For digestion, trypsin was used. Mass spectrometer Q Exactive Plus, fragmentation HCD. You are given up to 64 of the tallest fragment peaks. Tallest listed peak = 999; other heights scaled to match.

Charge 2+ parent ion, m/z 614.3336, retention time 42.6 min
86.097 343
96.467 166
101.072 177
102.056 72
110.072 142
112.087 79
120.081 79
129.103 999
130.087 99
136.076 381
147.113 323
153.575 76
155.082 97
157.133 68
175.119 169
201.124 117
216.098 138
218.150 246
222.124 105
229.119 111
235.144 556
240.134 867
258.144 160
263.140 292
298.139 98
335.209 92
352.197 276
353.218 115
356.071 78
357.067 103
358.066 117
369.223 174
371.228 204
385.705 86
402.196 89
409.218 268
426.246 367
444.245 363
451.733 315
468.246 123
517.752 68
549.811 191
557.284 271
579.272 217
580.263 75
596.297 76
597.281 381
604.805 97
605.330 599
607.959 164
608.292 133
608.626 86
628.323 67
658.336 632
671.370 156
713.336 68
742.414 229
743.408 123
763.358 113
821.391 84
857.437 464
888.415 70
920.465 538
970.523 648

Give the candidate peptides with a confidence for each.
EKLDALNPEAK
Reliability: near certain

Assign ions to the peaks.
86.097 -> immonium L/I, 102.056 -> a1, 129.103 -> y1-H2O, 130.087 -> y1-NH3, 147.113 -> y1, 201.124 -> y2-NH3, 218.150 -> y2, 240.134 -> b2-H2O, 258.144 -> b2, 298.139 -> PEA internal, 353.218 -> b3-H2O, 371.228 -> b3, 444.245 -> y4, 468.246 -> b4-H2O, 549.811 -> y10++, 605.330 -> precursor-H2O++, 671.370 -> y6, 742.414 -> y7, 857.437 -> y8, 970.523 -> y9

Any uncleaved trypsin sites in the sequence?
1 skipped, after K2.

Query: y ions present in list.
y1, y2, y4, y6, y7, y8, y9 and y10.